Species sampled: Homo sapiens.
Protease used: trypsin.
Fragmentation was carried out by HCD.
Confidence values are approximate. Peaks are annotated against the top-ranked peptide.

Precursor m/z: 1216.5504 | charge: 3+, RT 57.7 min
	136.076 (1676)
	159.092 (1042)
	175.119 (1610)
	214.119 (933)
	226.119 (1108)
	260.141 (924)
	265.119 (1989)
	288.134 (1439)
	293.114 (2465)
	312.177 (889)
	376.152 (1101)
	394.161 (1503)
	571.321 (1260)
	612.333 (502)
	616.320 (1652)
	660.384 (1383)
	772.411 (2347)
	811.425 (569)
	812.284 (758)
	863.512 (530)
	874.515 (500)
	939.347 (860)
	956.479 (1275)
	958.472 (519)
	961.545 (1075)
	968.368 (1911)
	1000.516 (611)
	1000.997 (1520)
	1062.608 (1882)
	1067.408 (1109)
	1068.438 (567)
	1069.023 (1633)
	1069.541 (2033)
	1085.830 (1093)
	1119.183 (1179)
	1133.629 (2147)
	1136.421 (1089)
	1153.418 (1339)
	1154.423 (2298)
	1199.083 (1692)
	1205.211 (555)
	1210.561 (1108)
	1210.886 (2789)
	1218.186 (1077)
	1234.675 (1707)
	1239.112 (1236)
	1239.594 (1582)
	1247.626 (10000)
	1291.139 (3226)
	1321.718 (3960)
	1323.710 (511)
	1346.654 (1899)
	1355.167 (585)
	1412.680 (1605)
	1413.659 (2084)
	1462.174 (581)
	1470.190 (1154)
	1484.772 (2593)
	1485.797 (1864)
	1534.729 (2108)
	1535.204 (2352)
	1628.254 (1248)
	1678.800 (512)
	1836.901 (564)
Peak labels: 175.119 y1 +R | 660.384 y5 | 874.515 y7 +TL | 961.545 y8 +S | 1062.608 y9 +T | 1133.629 y10 +A | 1234.675 y11 +T | 1321.718 y12 +S | 1484.772 y13 +Y | 811.425 y14^2 +H | 1836.901 y16 +NT | 1000.516 y17^2 +Y | 1069.023 y18^2 +H | 1199.083 y20^2 +PY | 1247.626 y21^2 +P | 1291.139 y22^2 +S | 1355.167 y23^2 +Q | 1412.680 y24^2 +D | 1470.190 y25^2 +D | 1534.729 y26^2 +E | 1119.183 y28^3 +TW | 293.114 b2 +YE | 394.161 b3 +T | 939.347 b7 | 1067.408 b8 +Q | 1154.423 b9 +S | 1239.112 y21-NH3^2 | 1346.654 y23-NH3^2 | 376.152 b3-H2O | 1136.421 b9-H2O | 265.119 a2 | 1210.561 precursor-H2O^3 | 1210.886 precursor-NH3^3 | 260.141 int TW-CO | 288.134 int TW | 136.076 imm Y | 159.092 imm W
First choice: YETWEDDQSPPYHYNTHYSTATSTLSWLVR (confidence 0.99)
Modified residues: none
Chemical formula: C165H227N41O54
Calculated monoisotopic mass: 3646.6277 Da
Precursor error: +0.5 ppm
Intensity explained: 67%
Organism: Homo sapiens
Residues the ladder does not order: Y1-E2, P11-Y12, N15-T16, T24-L25, S26-V29